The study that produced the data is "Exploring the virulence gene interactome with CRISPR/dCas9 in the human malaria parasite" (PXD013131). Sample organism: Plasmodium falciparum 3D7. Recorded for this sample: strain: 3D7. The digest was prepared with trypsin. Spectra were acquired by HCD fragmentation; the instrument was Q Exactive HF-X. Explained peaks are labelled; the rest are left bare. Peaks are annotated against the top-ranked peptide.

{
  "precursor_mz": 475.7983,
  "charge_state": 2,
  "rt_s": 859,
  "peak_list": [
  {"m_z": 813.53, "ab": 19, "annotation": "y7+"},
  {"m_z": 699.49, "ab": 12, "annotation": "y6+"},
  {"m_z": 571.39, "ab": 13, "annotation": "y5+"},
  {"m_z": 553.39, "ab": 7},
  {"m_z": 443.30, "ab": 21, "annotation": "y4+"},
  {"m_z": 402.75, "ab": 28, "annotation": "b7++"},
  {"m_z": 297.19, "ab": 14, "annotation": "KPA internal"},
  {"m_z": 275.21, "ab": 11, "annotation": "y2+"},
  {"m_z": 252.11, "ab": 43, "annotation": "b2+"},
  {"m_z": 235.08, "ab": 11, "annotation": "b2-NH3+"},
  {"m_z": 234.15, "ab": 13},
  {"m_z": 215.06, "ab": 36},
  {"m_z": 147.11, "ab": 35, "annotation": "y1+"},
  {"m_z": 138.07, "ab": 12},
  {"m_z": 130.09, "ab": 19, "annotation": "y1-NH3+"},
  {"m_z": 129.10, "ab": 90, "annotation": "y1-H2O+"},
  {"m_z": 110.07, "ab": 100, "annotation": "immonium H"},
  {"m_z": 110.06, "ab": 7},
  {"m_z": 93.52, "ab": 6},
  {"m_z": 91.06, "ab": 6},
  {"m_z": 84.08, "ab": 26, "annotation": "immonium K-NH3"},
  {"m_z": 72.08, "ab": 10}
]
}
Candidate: HNKKPAKK
Confidence in the match: almost certain
Modifications: none; Chemical formula: C42H75N15O10; Calculated monoisotopic mass: 949.5821 Da; Error: -0.1 ppm; Share of listed intensity explained: 82%; Bonds covered: 6 of 7; Source protein: Peroxiredoxin (PF3D7_1027300, Q8IJD0); Protein's organism: Plasmodium falciparum